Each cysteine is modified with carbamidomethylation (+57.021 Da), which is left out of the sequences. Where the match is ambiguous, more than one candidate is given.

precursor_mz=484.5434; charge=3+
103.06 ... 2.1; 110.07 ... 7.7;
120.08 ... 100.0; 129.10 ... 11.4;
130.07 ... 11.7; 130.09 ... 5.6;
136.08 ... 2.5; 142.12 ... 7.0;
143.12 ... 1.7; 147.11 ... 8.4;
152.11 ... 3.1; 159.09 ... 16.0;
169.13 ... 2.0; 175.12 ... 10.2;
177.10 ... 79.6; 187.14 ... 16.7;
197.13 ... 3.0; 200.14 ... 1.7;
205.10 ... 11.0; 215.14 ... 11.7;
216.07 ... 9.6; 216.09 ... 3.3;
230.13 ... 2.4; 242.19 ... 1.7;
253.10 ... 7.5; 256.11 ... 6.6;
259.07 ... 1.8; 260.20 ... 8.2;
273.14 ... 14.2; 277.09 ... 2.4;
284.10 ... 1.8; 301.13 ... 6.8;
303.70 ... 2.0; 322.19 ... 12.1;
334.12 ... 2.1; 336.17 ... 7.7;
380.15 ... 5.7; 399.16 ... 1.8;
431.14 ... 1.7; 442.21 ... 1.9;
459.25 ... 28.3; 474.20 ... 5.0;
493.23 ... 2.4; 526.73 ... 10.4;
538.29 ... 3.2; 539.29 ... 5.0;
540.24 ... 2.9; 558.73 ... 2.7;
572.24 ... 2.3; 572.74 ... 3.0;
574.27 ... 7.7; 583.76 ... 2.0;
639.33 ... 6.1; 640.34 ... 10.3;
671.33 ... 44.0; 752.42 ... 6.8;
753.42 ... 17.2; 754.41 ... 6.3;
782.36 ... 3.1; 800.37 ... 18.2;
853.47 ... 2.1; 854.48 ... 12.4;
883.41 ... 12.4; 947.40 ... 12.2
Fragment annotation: 175.12 (y1) | 322.19 (y2) | 459.25 (y3) | 230.13 (y3²⁺) | 574.27 (y4) | 671.33 (y5) | 336.17 (y5²⁺) | 800.37 (y6) | 947.40 (y7) | 474.20 (y7²⁺) | 205.10 (b2) | 782.36 (y6-H2O) | 883.41 (y7-CH4SO) | 558.73 (y8-NH3²⁺) | 301.13 (b3-H2O) | 177.10 (a2) | 259.07 (int. M[Oxidation]E-H2O) | 277.09 (int. M[Oxidation]E) | 334.12 (int. WM[Oxidation]) | 110.07 (imm H) | 120.08 (imm F) | 159.09 (imm W)
First choice: GFNWM[Oxidation]EPDHFR
Certainty: 99%
Modifications: oxidation on M5 | Elemental formula: C66H86N18O18S | Calculated monoisotopic mass: 1450.6088 Da | Mass error: -0.3 ppm | Matched intensity: 61% | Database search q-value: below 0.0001 | Source protein: alanine transaminase (IGS65_009315, A0AAX1K5F5) | Residues: 368-378 | Taxon: Streptococcus mutans | Neutral mass: 1450.608 Da | Order taken from the database: G1-F2, N3-W4
Probable co-eluting peptide: LTLTYDLK, 2+, precursor 483.78. Ions: 147.11 (y1) | 215.14 (b2) | 260.20 (y2) | 538.29 (y4) | 639.33 (y5) | 752.42 (y6) | 853.47 (y7)

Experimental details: organism=Streptococcus mutans serotype C. The sample: material: cytoplasmic membrane; medium: Terleckyj defined medium; genotype: sfp deletion. Digestion enzyme: trypsin. The peptides were measured on Q Exactive HF.